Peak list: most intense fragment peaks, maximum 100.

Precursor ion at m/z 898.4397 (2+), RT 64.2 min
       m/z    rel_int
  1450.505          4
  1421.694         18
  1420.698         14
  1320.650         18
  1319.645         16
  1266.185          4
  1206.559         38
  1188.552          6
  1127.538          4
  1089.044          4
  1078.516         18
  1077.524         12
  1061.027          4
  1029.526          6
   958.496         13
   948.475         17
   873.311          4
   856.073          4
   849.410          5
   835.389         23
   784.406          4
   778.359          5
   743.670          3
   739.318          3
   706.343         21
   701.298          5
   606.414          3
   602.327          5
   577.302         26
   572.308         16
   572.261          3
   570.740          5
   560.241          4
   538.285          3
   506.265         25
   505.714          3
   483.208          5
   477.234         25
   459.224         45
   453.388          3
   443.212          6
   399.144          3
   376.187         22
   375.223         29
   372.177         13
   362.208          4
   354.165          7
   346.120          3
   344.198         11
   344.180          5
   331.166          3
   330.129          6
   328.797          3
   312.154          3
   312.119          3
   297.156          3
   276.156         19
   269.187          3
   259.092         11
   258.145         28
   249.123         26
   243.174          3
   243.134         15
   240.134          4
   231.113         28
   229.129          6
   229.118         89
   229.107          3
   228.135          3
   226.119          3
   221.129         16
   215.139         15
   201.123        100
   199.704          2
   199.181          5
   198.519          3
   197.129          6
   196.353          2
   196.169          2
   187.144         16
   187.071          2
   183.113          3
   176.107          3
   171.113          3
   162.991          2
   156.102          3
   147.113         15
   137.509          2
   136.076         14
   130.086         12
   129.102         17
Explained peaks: y1 at 147.113 | y2 at 276.156 | y3 at 375.223 | y4 at 506.265 | y5 at 577.302 | y6 at 706.343 | y7 at 835.389 | y8 at 948.475 | y9 at 1077.524 | y10 at 1206.559 | y11 at 1319.645 | y12 at 1420.698 | b2 at 229.118 | b3 at 376.187 | b4 at 477.234 | y1-H2O at 129.102 | y1-NH3 at 130.086 | y2-H2O at 258.145 | y10-H2O at 1188.552 | b4-H2O at 459.224 | b5-H2O at 572.308 | a2 at 201.123 | int TL-CO at 187.144 | int TL-H2O at 197.129 | int TL at 215.139 | int FT-CO at 221.129 | int FT-H2O at 231.113 | int LE at 243.134 | int FT at 249.123 | int EE at 259.092 | int EQ[+0.9840]A-H2O at 312.119 | int EQ[+0.9840]A at 330.129 | int TLE at 344.180 | int IFT-H2O at 344.198 | int LEE-H2O at 354.165 | int IFT at 362.208 | int LEE at 372.177 | int LEQ[+0.9840]A at 443.212 | y11 isotope at 1320.650 | y12 isotope at 1421.694
Putative IDs:
1. DIFTLEELEQ[+0.9840]AMVEK (0.99)
Mods: deamidation on Q10 | Molecular formula: C79H126N16O29S | Monoisotopic mass: 1794.8597 Da | Precursor error: +2.8 ppm | Intensity explained: 80% | Bonds covered: 13 of 14 | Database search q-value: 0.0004 | Protein match: Ketoisovalerate oxidoreductase subunit VorA (VOR) (2-oxoisovalerate oxidoreductase alpha chain) (2-oxoisovalerateferredoxin reductase subunit alpha) (COPRO5265_0787, B5Y8N7) | Location: 141-155 | Measured neutral mass: 1794.865 Da

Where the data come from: Sample details: organism: SEM1b microbial consortium (Ruminiclostridium thermocellum, Coprothermobacter proteolyticus, Methanothermobacter thermautotrophicus and others); material: cells from culture; medium: spruce cellulose medium; time: 13 h. Protein digestion was performed with trypsin. The fragmentation method was HCD, and the measurements were made on Q Exactive.